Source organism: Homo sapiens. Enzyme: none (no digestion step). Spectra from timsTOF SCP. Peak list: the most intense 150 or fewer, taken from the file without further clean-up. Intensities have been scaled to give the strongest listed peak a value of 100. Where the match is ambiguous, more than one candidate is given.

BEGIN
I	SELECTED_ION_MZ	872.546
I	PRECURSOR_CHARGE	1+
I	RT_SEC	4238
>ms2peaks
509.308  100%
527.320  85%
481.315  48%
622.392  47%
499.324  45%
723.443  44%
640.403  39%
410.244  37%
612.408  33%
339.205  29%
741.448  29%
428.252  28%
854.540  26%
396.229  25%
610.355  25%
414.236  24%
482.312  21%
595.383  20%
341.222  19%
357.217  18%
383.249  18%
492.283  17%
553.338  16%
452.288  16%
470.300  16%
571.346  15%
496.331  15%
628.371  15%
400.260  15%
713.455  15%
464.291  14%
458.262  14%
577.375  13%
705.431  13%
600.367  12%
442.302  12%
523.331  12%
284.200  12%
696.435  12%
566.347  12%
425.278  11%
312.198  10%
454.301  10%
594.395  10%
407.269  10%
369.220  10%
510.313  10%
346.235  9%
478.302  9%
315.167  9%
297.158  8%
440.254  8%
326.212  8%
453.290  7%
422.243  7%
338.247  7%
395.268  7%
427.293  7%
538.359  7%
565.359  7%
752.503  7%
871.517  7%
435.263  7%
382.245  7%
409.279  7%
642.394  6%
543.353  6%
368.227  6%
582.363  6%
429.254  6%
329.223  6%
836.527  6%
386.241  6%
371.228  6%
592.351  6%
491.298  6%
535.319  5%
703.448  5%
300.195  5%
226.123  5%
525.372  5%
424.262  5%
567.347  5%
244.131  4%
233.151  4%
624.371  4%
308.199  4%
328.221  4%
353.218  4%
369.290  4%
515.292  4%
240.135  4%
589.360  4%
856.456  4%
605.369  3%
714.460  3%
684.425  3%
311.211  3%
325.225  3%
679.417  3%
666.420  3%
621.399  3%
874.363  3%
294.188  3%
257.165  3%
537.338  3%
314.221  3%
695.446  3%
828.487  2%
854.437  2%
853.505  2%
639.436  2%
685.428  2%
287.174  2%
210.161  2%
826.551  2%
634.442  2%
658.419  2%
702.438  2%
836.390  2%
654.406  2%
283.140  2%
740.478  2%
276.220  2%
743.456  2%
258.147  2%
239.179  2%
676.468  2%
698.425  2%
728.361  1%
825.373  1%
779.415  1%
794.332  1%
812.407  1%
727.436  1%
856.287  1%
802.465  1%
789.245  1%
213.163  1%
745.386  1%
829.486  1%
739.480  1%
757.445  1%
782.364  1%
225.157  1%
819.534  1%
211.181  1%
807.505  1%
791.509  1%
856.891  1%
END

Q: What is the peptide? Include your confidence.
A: GLLGSVLTI [very strong]

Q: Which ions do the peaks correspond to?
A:
* 226.123 = GSV-H2O internal
* 233.151 = y2
* 240.135 = LGS-H2O internal
* 244.131 = GSV internal
* 258.147 = LGS internal
* 284.200 = b3
* 300.195 = SVL internal
* 328.221 = y3-H2O
* 341.222 = b4
* 346.235 = y3
* 357.217 = LGSV internal
* 371.228 = LLGS internal
* 400.260 = a5
* 410.244 = b5-H2O
* 427.293 = y4-H2O
* 428.252 = b5
* 429.254 = b5 13C
* 499.324 = a6
* 509.308 = b6-H2O
* 510.313 = b6-H2O 13C
* 527.320 = b6
* 571.346 = y6-H2O
* 589.360 = y6
* 612.408 = a7
* 622.392 = b7-H2O
* 640.403 = b7
* 684.425 = y7-H2O
* 685.428 = y7-H2O 13C
* 702.438 = y7
* 713.455 = a8
* 714.460 = a8 13C
* 723.443 = b8-H2O
* 741.448 = b8
* 854.540 = precursor-H2O

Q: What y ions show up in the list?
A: y2, y3, y6 and y7.

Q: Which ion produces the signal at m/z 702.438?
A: m/z 702.438 is due to y7, that is, the last 7 residues (LGSVLTI), charge 1+.

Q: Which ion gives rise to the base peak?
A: The ion at m/z 509.308 is b6-H2O, corresponding to the first 6 residues (GLLGSV), charge 1+ after loss of water.